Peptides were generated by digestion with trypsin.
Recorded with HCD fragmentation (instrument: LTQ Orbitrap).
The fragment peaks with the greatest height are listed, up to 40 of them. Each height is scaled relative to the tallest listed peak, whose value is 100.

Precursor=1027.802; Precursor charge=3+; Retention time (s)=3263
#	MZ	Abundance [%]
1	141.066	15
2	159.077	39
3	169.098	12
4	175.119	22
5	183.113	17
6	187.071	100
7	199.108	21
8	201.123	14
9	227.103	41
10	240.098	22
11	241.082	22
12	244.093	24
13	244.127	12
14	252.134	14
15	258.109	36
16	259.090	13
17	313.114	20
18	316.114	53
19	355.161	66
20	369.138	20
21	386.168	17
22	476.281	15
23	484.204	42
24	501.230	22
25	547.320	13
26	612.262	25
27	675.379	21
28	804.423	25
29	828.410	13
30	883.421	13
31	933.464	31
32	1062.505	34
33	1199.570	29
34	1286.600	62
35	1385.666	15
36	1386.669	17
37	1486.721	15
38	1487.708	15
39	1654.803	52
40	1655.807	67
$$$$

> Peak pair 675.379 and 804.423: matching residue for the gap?
The gap is 129.044, which matches glutamate (E), residue mass 129.043.

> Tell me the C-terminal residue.
R, arginine.

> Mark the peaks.
187.071 (b2+) | 1655.807 (y15+ iso1) | 355.161 (int(PEQ)) | 1286.600 (y11+) | 316.114 (b3+) | 1654.803 (y15+) | 484.204 (int(PEQE)) | 227.103 (int(PE)) | 159.077 (a2+) | 258.109 (int(EQ)) | 1062.505 (y9+) | 933.464 (y8+) | 1199.570 (y10+) | 612.262 (int(PEQEQ)) | 804.423 (y7+) | 244.093 (int(DQ)) | 175.119 (y1+) | 240.098 (int(EQ-H2O)) | 675.379 (y6+) | 199.108 (int(PE-CO)) | 1386.669 (y12+ iso1) | 386.168 (int(QEQ)) | 183.113 (int(TV-H2O)) | 1486.721 (y13+) | 476.281 (y4+) | 1385.666 (y12+) | 201.123 (int(TV)) | 883.421 (y16-NH3++) | 547.320 (y5+) | 169.098 (int(AP))

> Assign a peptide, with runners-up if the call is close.
GEEVDQSAPEQEQPATVSHEEEQASTIR (high, 99%)

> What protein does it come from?
Band 4.1-like protein 3 (Epb41l3, Q9WV92), residues 750 to 777.

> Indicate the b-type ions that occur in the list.
b2 and b3.